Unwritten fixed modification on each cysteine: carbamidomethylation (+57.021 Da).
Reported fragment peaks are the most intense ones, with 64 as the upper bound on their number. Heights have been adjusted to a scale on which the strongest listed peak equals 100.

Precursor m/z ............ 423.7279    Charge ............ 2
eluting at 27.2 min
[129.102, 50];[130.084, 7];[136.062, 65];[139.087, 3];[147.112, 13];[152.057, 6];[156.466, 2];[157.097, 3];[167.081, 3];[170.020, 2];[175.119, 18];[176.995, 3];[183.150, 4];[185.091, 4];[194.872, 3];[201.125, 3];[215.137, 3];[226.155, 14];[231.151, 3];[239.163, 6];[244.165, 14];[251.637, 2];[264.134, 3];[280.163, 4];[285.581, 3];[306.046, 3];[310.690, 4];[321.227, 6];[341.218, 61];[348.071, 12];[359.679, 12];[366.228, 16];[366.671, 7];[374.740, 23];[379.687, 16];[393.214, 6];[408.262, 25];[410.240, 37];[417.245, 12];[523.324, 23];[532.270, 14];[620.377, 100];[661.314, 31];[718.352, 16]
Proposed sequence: KPLS(+79.97)PPK, 99%
PTMs: phosphorylation on S4
Matched intensity: 61%
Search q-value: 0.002
From protein: PR domain zinc finger protein 2 (PRDM2, Q13029)
Location: 1481-1487
Taxon: Homo sapiens
Matched peaks:
m/z 129.102: y1-H2O
m/z 130.084: y1-NH3
m/z 147.112: y1
m/z 226.155: b2
m/z 244.165: y2
m/z 310.690: y6-H3PO4²⁺
m/z 321.227: b3-H2O
m/z 341.218: y3
m/z 359.679: y6²⁺
m/z 374.740: p-H3PO4²⁺
m/z 408.262: b4-H3PO4
m/z 410.240: y4-H3PO4
m/z 523.324: y5-H3PO4
m/z 620.377: y6-H3PO4
m/z 718.352: y6

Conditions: The biological material was derived from Homo sapiens. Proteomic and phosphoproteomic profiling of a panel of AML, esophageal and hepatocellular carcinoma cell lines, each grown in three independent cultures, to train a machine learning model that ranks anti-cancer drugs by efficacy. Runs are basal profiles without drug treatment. Recorded for this sample: material: cancer cell line. The proteins underwent trypsin digestion. For these measurements the instrument was Q Exactive Plus.